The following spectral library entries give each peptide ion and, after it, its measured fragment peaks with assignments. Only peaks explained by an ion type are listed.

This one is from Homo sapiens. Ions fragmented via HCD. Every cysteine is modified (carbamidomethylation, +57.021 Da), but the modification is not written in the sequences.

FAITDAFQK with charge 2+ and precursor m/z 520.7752
893.468|4 y8
822.429|7 y7
709.348|14 y6
608.298|4 y5
493.274|6 y4
435.186|1 internal-TDAF
422.238|4 y3
401.200|2 internal-AITD
288.117|4 internal-TDA
276.132|2 internal-FQ
275.170|4 y2
258.142|6 y2-NH3
257.159|4 y2-H2O
219.112|18 b2
217.080|1 internal-TD
215.138|4 internal-IT
197.128|2 internal-IT-H2O
191.117|22 a2
187.143|8 internal-IT-CO
187.071|2 internal-DA
185.128|2 internal-AI
157.133|4 internal-AI-CO
147.112|7 y1
130.085|6 y1-NH3
129.102|19 y1-H2O
120.080|69 imm F
101.071|6 imm Q
88.039|2 imm D
86.097|100 imm L/I
84.081|13 imm K-NH3
84.044|5 imm Q-NH3
74.060|5 imm T
How sure: firm, 99%

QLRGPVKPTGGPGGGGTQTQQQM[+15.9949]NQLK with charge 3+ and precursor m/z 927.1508
1363.681|5 y11
1317.656|7 y26-NH3^2+
1196.596|4 b24^2+
1139.578|5 b23^2+
1135.564|10 y9 M+1
1134.559|10 y9
1091.633|20 b11
1070.562|4 y9-CH4SO
1066.049|17 b22^2+
1065.021|5 y21^2+
1057.547|5 b22-NH3^2+
1034.601|6 b10
1033.516|12 y8
1001.476|28 y20^2+ M+1
1000.978|20 y20^2+
993.529|6 b21-NH3^2+
968.982|8 y20-CH4SO^2+
959.579|4 b9-H2O
938.001|11 b20^2+
921.477|88 precursor-NH3^3+
921.151|33 precursor-H2O^3+
905.816|100 precursor-CH4SO^3+
905.458|12 y7
873.953|8 b19^2+
873.419|8 y17^2+
865.467|7 b19-NH3^2+
844.903|12 y16^2+
823.946|13 b18^2+ M+1
823.446|11 b18^2+
814.935|6 b18-NH3^2+
812.905|6 y16-CH4SO^2+
779.491|49 b7
777.390|8 y6
759.410|7 b17^2+
713.398|4 y6-CH4SO
709.390|5 b16^2+ M+1
708.893|5 b16^2+
680.381|6 b15^2+
651.872|5 b14^2+
651.396|22 b6
649.334|8 y5
634.372|8 b6-NH3
585.338|5 y5-CH4SO
502.300|9 y4
398.252|8 b3
371.232|5 y3-NH3
260.197|12 y2
147.113|13 y1
130.087|5 y1-NH3
129.102|18 y1-H2O
101.072|5 a1
How sure: firm, 98%

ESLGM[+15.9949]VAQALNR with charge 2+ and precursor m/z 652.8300
1024.593|4 y10-CH4SO
975.501|34 y9
918.486|14 y8
911.507|32 y9-CH4SO
854.481|8 y8-CH4SO
771.445|66 y7
686.323|3 b7-H2O
672.378|100 y6
655.356|4 y6-NH3
620.838|5 precursor-CH4SO^2+
615.283|9 b6-H2O
601.341|45 y5
516.213|31 b5-H2O
473.281|32 y4
456.258|3 y4-NH3
402.247|12 y3
369.177|33 b4-H2O
318.147|4 internal-LGM[+15.9949]
312.156|12 b3-H2O
304.134|4 internal-GM[+15.9949]V
289.162|17 y2
272.135|4 y2-NH3
247.110|2 internal-M[+15.9949]V
217.082|11 b2
205.064|9 internal-GM[+15.9949]
199.072|13 b2-H2O
189.087|2 a2
175.119|5 y1
158.093|3 y1-NH3
How sure: good, 90%

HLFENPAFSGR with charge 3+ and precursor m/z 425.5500
641.311|71 b5
634.334|9 y6
613.314|2 a5
537.284|24 y5
527.268|8 b4
466.246|100 y4
419.875|3 precursor-NH3^3+
398.225|6 b3
380.211|2 b3-H2O
369.689|3 b6^2+
321.160|3 b5^2+
319.176|23 y3
317.673|28 y6^2+
251.153|15 b2
233.626|3 y4^2+
232.142|3 y2
223.158|3 a2
215.115|2 y2-NH3
175.121|3 y1
169.099|3 internal-PA
158.094|2 y1-NH3
141.104|3 internal-PA-CO
120.082|15 imm F
110.073|3 imm H
How sure: firm, 99%

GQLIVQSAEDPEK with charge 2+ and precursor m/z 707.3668
1228.630|5 y11
1115.556|21 y10
1002.472|54 y9
903.406|14 y8
886.385|22 y8-NH3
885.395|11 y8-H2O
775.349|29 y7
688.322|6 y6
617.275|4 y5
511.328|3 b5
488.239|18 y4
412.257|4 b4
384.261|5 a4
373.209|64 y3
299.172|74 b3
282.145|3 b3-NH3
276.157|4 y2
228.134|6 internal-VQ
227.175|10 internal-LI
227.104|6 internal-PE
213.160|2 internal-IV
199.182|14 internal-LI-CO
186.088|100 b2
169.061|32 b2-NH3
147.113|13 y1
130.087|4 y1-NH3
129.103|18 y1-H2O
How sure: firm, 99%

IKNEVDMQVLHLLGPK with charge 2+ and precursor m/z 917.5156
1592.848|17 y14
1534.859|8 b13 M+1
1533.862|7 b13
1420.758|6 b12
1350.755|24 y12 M+1
1349.757|23 y12
1250.693|67 y11
1135.670|54 y10
1004.625|26 y9
987.595|16 y9-NH3
876.567|42 y8
860.971|9 y15^2+
830.400|4 b7
777.501|46 y7
664.412|57 y6
584.345|15 b5
527.355|36 y5
485.274|5 b4
471.260|5 internal-KNEV
458.192|7 internal-NEVD
414.273|28 y4
364.233|5 internal-LHL
356.231|19 b3
343.162|31 internal-NEV
339.204|8 b3-NH3
325.152|6 internal-NEV-H2O
301.187|72 y3
283.178|5 y3-H2O
251.151|14 internal-LH
244.166|19 y2
244.092|36 internal-NE
242.187|26 b2
226.154|9 y2-H2O
226.083|14 internal-NE-H2O
223.155|4 internal-LH-CO
216.099|5 internal-NE-CO
155.081|4 internal-GP
147.113|15 y1
130.087|7 y1-NH3
129.103|100 y1-H2O
127.087|6 internal-GP-CO
110.072|32 imm H
How sure: firm, 99%